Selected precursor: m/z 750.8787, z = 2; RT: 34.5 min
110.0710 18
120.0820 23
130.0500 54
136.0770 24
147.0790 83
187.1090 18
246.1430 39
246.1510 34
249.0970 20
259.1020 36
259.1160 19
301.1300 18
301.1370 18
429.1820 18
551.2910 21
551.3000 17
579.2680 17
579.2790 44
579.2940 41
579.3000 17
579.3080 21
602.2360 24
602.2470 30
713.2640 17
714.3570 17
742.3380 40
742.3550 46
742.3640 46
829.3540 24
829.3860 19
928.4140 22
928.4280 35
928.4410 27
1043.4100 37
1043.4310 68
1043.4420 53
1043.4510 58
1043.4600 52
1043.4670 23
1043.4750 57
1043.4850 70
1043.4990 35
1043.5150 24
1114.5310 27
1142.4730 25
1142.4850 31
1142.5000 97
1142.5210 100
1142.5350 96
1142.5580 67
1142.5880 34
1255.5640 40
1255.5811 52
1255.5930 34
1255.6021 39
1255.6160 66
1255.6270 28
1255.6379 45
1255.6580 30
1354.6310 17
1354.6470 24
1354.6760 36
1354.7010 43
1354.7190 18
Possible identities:
1. DVVQHYWDVLVQ (very high)
Chemical formula: C70H101N17O20; Precursor error: +1.3 ppm; Bond coverage: 7 of 11; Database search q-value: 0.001; Species: Homo sapiens; Stretches of unproven order: D1-H5
Matched peaks:
110.0710 18 imm H
120.0820 23 unknown
130.0500 54 y1-NH3
136.0770 24 imm Y
147.0790 83 y1
187.1090 18 a2
246.1430 39 y2
246.1510 34 unknown
249.0970 20 unknown
259.1020 36 unknown
259.1160 19 unknown
301.1300 18 unknown
301.1370 18 unknown
429.1820 18 int(QHY)
551.2910 21 a5
551.3000 17 unknown
579.2680 17 unknown
579.2790 44 unknown
579.2940 41 b5
579.3000 17 unknown
579.3080 21 unknown
602.2360 24 int(HYWD)
602.2470 30 unknown
713.2640 17 unknown
714.3570 17 a6
742.3380 40 unknown
742.3550 46 b6
742.3640 46 precursor-NH3(2+)
829.3540 24 unknown
829.3860 19 unknown
928.4140 22 unknown
928.4280 35 b7
928.4410 27 unknown
1043.4100 37 unknown
1043.4310 68 unknown
1043.4420 53 unknown
1043.4510 58 unknown
1043.4600 52 b8
1043.4670 23 unknown
1043.4750 57 unknown
1043.4850 70 unknown
1043.4990 35 unknown
1043.5150 24 unknown
1114.5310 27 a9
1142.4730 25 unknown
1142.4850 31 unknown
1142.5000 97 unknown
1142.5210 100 b9
1142.5350 96 unknown
1142.5580 67 unknown
1142.5880 34 unknown
1255.5640 40 unknown
1255.5811 52 unknown
1255.5930 34 unknown
1255.6021 39 unknown
1255.6160 66 b10
1255.6270 28 unknown
1255.6379 45 unknown
1255.6580 30 unknown
1354.6310 17 unknown
1354.6470 24 unknown
1354.6760 36 b11
1354.7010 43 unknown
1354.7190 18 unknown

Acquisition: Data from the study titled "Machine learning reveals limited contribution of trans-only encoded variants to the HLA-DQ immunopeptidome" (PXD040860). Species: Homo sapiens. HLA-DQ-bound peptides were purified with an HLA-DQ-specific antibody from 16 HLA-homozygous B lymphoblastoid cell lines covering 14 frequent HLA-DQ molecules. The data were used to train and evaluate a peptide presentation predictor and to test whether trans-only HLA-DQ alpha/beta variants contribute to the HLA-DQ immunopeptidome. Each cell line's eluate was fractionated by reversed-phase HPLC, and each fraction was run separately. Sample conditions: run type: fraction series; strain: IHW09004; material: HLA-homozygous B lymphoblastoid cells; medium: RPMI with 15% fetal bovine serum and sodium pyruvate; extract: HLA-DQ-bound peptides (SPVL3 antibody affinity eluate); fraction: RP-HPLC fraction 25. These peptides were analyzed without prior protease digestion. Instrument of acquisition: TripleTOF 5600.